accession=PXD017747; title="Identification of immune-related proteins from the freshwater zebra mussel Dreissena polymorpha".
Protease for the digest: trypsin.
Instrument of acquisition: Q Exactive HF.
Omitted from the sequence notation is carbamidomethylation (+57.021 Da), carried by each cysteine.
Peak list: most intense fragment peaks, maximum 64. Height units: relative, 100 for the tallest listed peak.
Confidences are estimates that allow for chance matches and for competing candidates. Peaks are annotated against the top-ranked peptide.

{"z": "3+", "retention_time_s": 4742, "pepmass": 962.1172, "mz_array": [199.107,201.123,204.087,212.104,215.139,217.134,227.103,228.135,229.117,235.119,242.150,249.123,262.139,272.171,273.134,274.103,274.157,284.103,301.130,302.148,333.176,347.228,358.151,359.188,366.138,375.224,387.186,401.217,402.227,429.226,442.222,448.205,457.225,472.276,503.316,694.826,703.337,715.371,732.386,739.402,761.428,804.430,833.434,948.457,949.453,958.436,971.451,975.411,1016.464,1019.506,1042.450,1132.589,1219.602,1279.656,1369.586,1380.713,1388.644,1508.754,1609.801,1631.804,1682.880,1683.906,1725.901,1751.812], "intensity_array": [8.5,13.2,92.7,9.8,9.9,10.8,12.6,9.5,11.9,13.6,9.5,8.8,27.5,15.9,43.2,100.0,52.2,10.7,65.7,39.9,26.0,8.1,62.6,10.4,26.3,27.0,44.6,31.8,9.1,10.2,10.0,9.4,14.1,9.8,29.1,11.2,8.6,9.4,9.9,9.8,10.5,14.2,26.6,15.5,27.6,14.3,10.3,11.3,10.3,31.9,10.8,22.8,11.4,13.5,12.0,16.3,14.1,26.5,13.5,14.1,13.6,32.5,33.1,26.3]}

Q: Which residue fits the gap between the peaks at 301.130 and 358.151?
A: With a residue mass of 57.021, glycine (G) matches the gap of 57.021.

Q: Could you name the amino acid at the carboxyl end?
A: Lysine [K].

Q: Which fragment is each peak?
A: 333.176: y3 +GEK | 448.205: y4 +D | 732.386: y7 +GKV | 833.434: y8 +T | 948.457: y9 +D | 1019.506: y10 +A | 1132.589: y11 +L | 1279.656: y12 +F | 1380.713: y13 +T | 1508.754: y15 +GA | 1609.801: y16 +T | 301.130: b2 +NW | 358.151: b3 +G | 457.225: b4 +V | 715.371: y7-NH3 | 1751.812: y17-H2O | 284.103: b2-NH3 | 273.134: a2 | 429.226: a4 | 274.103: DTG internal

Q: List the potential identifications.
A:
#1 NWGVLDLDDSCTGATFLADTGKVDGEK, probability 0.99

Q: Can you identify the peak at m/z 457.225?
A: m/z: 457.225 | Ion: b4 | Description: the first 4 residues (NWGV), charge 1+

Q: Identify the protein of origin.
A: Peptidase S9 prolyl oligopeptidase catalytic domain-containing protein (DPMN_096337, A0A9D4R4M7), residues 471 to 497.

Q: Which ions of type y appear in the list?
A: y3, y4, y7, y8, y9, y10, y11, y12, y13, y15 and y16.

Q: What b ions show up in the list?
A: b2, b3 and b4.